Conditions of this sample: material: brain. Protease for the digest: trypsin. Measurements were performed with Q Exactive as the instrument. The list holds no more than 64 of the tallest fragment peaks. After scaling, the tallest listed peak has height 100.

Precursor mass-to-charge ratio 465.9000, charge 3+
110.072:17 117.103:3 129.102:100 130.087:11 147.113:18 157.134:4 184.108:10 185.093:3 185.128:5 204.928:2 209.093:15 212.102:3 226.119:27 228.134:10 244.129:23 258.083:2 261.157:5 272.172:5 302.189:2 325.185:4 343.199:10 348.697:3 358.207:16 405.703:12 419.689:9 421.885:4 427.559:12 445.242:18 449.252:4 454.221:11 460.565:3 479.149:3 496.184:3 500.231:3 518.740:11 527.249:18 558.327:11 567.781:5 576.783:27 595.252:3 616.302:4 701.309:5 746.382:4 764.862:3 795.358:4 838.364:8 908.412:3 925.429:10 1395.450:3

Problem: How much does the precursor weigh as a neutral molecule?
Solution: That works out to 1394.678 Da: (m/z − 1.00728) × 3.

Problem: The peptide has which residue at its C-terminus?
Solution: The residue is lysine (K).

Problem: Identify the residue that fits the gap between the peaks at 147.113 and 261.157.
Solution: The gap equals 114.044 and corresponds to asparagine (N), which has a residue mass of 114.043.

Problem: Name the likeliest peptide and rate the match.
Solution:
  DKVQDN[Deamidated]HLSPNK, 0.98

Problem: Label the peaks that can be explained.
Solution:
110.072 H immonium
129.102 y1-18
130.087 y1-17
147.113 y1
184.108 int(PN-28)
185.093 int(SP)
212.102 int(PN)
226.119 b2-18
228.134 int(VQ)
244.129 b2
261.157 y2
325.185 b3-18
343.199 b3
358.207 y3
405.703 y7^2
419.689 b7^2
427.559 y11^3
445.242 y4
454.221 b4-17
518.740 y9-17^2
527.249 y9^2
558.327 y5
567.781 y10-18^2
576.783 y10^2
701.309 b6
838.364 b7
908.412 y8-17
925.429 y8